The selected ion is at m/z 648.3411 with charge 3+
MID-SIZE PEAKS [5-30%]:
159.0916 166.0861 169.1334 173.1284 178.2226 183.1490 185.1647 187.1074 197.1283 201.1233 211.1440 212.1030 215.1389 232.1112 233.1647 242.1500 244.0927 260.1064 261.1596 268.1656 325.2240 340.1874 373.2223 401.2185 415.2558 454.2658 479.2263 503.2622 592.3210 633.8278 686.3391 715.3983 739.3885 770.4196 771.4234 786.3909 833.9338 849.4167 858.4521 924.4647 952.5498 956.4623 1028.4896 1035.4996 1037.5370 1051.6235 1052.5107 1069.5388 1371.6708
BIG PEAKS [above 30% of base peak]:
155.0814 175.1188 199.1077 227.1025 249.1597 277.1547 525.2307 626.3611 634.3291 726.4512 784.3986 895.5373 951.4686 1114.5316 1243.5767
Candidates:
#1 LYVPVKEYPDFNFVGR (99%)
Modified residues: none | Formula: C94H135N21O24 | Bond coverage: 9 of 15 | Source protein: KH domain-containing RNA-binding protein QKI (QKI, Q96PU8) | Position in protein: 86-101
Fragment matches:
175.12  y1
592.32  y5
739.39  y6
951.47  y8
1114.53  y9
1243.58  y10
1371.67  y11
686.34  y11++
784.40  y13++
833.93  y14++
277.15  b2
249.16  a2
325.22  internal PVK
454.27  internal PVKE

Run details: Sample species: Homo sapiens. The study characterizes the extracellular matrix of primary liver cancers (hepatocellular carcinoma and cholangiocarcinoma) by decellularizing tumor and adjacent liver tissue and profiling the matrix proteome, alongside mechanical testing. Tumor and adjacent non-tumor matrix scaffolds from patients were analyzed by label-free proteomics, some with repeat injections. The protease here was trypsin. Fragmentation: HCD; instrument: Orbitrap Fusion Lumos.